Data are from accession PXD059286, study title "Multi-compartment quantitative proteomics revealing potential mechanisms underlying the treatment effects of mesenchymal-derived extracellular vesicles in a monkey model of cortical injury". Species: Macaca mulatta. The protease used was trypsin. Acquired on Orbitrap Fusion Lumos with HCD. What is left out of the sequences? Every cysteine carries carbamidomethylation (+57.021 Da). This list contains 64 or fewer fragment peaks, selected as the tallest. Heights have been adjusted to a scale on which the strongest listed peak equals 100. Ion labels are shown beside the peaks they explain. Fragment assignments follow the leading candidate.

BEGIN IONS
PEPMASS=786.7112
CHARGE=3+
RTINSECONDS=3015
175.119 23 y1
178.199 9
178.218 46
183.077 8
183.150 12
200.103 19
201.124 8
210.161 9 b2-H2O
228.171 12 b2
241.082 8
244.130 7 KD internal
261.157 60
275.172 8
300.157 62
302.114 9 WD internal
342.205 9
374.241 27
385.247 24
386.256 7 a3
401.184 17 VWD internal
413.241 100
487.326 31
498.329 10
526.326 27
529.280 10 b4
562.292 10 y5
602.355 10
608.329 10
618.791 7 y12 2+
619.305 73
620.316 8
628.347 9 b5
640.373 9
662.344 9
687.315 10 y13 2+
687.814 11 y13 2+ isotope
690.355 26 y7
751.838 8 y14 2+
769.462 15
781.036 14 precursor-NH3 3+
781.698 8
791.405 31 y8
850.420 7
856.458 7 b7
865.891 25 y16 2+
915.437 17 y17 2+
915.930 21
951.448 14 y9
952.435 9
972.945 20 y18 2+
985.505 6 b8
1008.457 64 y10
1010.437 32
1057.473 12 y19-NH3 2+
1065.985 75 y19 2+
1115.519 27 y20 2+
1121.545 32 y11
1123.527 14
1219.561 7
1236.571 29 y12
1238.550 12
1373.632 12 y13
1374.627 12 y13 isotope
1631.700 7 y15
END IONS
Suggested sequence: KVWDVVEEHDIGCTAGSGKDR
Match probability: 99%
Monoisotopic mass: 2357.1070 Da
Mass error: +2.0 ppm
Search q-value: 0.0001
Protein match: Complement C3 (LOC714514, A0A5F7ZKP5)
Species: Macaca mulatta
Order taken from the database: A15-G16, S17-D20